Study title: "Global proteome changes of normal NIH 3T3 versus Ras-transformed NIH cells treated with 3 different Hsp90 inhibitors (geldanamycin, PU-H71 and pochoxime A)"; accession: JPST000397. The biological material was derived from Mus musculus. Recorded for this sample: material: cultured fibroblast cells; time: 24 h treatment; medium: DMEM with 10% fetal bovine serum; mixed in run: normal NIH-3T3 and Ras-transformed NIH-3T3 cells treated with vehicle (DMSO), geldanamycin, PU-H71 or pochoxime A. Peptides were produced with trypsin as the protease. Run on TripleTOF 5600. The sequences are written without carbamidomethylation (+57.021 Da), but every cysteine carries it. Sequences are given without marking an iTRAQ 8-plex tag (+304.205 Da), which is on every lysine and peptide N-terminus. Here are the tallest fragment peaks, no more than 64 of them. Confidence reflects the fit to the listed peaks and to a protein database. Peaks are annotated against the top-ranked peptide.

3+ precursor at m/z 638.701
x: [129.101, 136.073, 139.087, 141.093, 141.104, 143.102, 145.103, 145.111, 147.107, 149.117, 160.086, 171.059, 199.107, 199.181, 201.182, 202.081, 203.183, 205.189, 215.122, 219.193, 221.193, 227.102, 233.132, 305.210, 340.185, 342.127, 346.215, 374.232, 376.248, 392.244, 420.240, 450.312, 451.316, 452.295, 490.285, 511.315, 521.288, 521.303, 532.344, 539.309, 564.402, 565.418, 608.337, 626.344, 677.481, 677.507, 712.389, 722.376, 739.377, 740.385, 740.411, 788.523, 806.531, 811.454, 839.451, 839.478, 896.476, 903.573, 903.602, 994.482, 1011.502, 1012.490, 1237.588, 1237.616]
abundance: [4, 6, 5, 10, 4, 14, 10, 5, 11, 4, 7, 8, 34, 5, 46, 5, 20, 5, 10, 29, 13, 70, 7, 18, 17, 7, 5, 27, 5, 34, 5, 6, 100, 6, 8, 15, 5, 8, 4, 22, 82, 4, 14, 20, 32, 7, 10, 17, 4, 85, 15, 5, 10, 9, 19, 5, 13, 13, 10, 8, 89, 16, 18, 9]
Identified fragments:
451.316  y1
1011.502  b7
740.385  b4
564.402  y2
227.102  internal-PE
392.244  b1
199.107  internal-PE-28
677.481  y3
539.309  b2
626.344  b3
839.451  b5
1237.588  b9
305.210  cleaved tag
340.185  internal-PEI
722.376  b4-18
511.315  a2
608.337  b3-18
896.476  b6
903.573  y5
806.531  y4
712.389  a4
811.454  a5
994.482  b7-17
521.303  b2-18
342.127  internal-DPE
452.295  y5^2
202.081  internal-SN
788.523  y4-18
Candidate: SFSNVGDPEIIK
Assignment confidence: 99%
Elemental formula: C72[13C]14H140N20[15N]2O26; Backbone bonds with an ion: 11 of 11; Source protein: Nardilysin (Nrdc, Q8BHG1); Residues: 91-102; Precursor neutral mass: 1913.081 Da; Order not fixed by the main ion series: none